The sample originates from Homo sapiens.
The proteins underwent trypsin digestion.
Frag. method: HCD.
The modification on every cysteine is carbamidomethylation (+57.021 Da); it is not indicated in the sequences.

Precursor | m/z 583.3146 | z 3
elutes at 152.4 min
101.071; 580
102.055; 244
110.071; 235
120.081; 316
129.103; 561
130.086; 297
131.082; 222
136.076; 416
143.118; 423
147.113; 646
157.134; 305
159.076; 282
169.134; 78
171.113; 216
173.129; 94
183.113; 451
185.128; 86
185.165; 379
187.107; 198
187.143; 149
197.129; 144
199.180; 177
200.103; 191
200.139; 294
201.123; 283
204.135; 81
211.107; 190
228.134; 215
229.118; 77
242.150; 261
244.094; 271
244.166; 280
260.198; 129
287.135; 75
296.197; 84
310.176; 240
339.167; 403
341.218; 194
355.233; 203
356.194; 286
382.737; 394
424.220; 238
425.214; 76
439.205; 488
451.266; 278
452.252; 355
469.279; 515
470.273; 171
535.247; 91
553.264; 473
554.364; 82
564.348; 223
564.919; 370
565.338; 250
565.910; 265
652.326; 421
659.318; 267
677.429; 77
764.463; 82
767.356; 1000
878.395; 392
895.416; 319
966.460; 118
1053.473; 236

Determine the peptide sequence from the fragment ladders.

At charge 3+, a precursor m/z of 583.3146 gives a neutral mass of 1746.922 Da.

In the y series, reading runs from the C-terminus and begins at water plus a proton (19.018):
y1 147.113: +128.095 = K
y2 310.176: +163.063 = Y
y3 424.220: +114.044 = N
y4 553.264: +129.044 = E
y5 652.326: +99.062 = V
y6 767.356: +115.030 = D
y7 895.416: +128.060 = Q
y8 966.460: +71.044 = A
y9 1053.473: +87.013 = S
The gap from the last y ion to the whole peptide (MH+) is 694.46, which corresponds to residues left unassigned

The b ions, taken from the N-terminus, build up from a proton (1.007):
b2 228.134: +227.127 = tentatively A + R, or L/I + N, or Q + V, order unknown
b3 356.194: +128.060 = Q
b4 469.279: +113.085 = L/I

Across the two ladders, b 469.279 to the complement of y 1053.473: 226.18 = perhaps L/I + L/I

These steps get as far as [gap 227.127]QL[gap 226.18]SAQDVENYK, leaving the gaps open. L is written for L/I.

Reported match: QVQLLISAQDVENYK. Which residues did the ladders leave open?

Gap 227.127 -> QV (227.127)
Gap 226.18 -> LI (226.168)
Total: 1746.915 Da calculated, 1746.922 Da from the precursor.

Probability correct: 0.99
Fragment ions: 147.113 = y1 | 310.176 = y2 | 424.220 = y3 | 553.264 = y4 | 652.326 = y5 | 767.356 = y6 | 895.416 = y7 | 966.460 = y8 | 1053.473 = y9 | 228.134 = b2 | 356.194 = b3 | 469.279 = b4 | 129.103 = y1-H2O | 130.086 = y1-NH3 | 535.247 = y4-H2O | 878.395 = y7-NH3 | 439.205 = y7-H2O²⁺ | 211.107 = b2-NH3 | 339.167 = b3-NH3 | 451.266 = b4-H2O | 452.252 = b4-NH3 | 564.348 = b5-H2O | 565.338 = b5-NH3 | 677.429 = b6-H2O | 764.463 = b7-H2O | 101.071 = a1 | 200.139 = a2 | 131.082 = internal-SA-CO | 159.076 = internal-SA | 173.129 = internal-IS-CO | 183.113 = internal-IS-H2O | 200.103 = internal-AQ | 201.123 = internal-IS | 229.118 = internal-VE | 242.150 = internal-QL | 244.094 = internal-QD | 287.135 = internal-SAQ | 341.218 = internal-VQL | 355.233 = internal-QLL | 102.055 = E immonium | 136.076 = Y immonium